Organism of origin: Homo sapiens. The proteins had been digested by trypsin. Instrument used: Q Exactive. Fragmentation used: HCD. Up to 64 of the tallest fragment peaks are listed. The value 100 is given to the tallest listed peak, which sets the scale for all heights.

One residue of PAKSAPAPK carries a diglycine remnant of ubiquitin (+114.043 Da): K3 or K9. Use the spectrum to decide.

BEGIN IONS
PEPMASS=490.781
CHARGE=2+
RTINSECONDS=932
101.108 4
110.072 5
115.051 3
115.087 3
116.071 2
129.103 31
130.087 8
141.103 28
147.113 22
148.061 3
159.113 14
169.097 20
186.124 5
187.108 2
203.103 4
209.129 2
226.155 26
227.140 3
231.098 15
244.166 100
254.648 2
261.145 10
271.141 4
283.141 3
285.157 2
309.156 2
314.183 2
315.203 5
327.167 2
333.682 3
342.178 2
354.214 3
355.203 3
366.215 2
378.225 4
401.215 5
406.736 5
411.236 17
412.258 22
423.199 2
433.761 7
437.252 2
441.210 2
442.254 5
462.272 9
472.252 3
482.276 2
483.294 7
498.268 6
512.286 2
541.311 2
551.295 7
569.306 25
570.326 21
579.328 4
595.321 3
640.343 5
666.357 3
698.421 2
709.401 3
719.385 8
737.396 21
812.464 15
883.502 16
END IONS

Checked against y1 at 147.113, y2 at 244.166 and b5 at 569.306: K3 fits, no fit for K9. Site: K3. Peptide: PAK(gg)SAPAPK.

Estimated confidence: very strong, 99%
Ions assigned:
m/z 101.11: immonium K
m/z 129.10: y1-H2O
m/z 130.09: y1-NH3
m/z 141.10: a2
m/z 147.11: y1
m/z 169.10: b2
m/z 226.16: y2-H2O
m/z 227.14: y2-NH3
m/z 244.17: y2
m/z 285.16: b5++
m/z 314.18: internal AK(gg)
m/z 315.20: y3
m/z 327.17: internal SAPA
m/z 333.68: b6++
m/z 401.22: internal AK(gg)S
m/z 406.74: y7++
m/z 411.24: b3
m/z 412.26: y4
m/z 442.25: y8++
m/z 472.25: internal AK(gg)SA
m/z 483.29: y5
m/z 498.27: b4
m/z 541.31: a5
m/z 551.30: b5-H2O
m/z 569.31: b5
m/z 570.33: y6
m/z 666.36: b6
m/z 709.40: a7
m/z 719.39: b7-H2O
m/z 737.40: b7
m/z 812.46: y7
m/z 883.50: y8